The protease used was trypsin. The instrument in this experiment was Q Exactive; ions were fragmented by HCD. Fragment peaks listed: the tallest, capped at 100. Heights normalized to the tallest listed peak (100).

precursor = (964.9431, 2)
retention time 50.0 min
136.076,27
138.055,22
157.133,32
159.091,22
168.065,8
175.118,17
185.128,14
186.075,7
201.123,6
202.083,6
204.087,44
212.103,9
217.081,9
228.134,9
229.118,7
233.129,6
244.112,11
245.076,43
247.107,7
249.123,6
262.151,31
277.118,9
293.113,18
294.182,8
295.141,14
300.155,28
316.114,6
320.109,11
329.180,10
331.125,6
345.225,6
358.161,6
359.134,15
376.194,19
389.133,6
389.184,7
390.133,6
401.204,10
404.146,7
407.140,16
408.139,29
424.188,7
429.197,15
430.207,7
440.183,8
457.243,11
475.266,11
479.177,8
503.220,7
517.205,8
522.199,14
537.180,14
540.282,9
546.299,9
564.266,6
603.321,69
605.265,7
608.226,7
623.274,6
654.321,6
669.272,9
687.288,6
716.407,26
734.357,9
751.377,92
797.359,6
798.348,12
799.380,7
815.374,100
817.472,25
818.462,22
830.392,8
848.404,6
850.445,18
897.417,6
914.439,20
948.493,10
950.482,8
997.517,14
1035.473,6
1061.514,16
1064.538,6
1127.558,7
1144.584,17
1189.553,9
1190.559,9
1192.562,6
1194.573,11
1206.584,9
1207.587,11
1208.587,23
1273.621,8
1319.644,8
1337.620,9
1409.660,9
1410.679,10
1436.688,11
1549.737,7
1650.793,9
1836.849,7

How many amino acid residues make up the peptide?
Length: 15 residues.

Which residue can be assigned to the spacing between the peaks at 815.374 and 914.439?
Peak-to-peak difference 99.065; matches valine (V), residue mass 99.068.

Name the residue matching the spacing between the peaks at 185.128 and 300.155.
The observed gap, 115.027, agrees with the residue mass of aspartate (D), 115.027.

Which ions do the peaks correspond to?
y2 +FK at 294.182, y3 +Y at 457.243, y6 +PNM[Oxidation] at 815.374, y7 +V at 914.439, y8 +F at 1061.514, y9 +F at 1208.587, y10 +E at 1337.620, b2 +AI at 185.128, b3 +D at 300.155, b4 +E at 429.197, y4-CH4SO at 540.282, y5-CH4SO at 654.321, y6-CH4SO at 751.377, y6-NH3 at 798.348, y7-CH4SO at 850.445, y7-NH3 at 897.417, y8-CH4SO at 997.517, y9-CH4SO at 1144.584, y10-CH4SO at 1273.621, y11-CH4SO at 1436.688, a2 at 157.133, a4 at 401.204, internal IDE at 358.161, internal DEY at 408.139, internal EFF at 424.188, internal YEF at 440.183, internal PNM[Oxidation]Y at 522.199, internal DEYE at 537.180, internal PNM[Oxidation]YF at 669.272, imm. Y at 136.076

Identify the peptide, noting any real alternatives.
AIDEYEFFVPNM[Oxidation]YFK [high, 99%]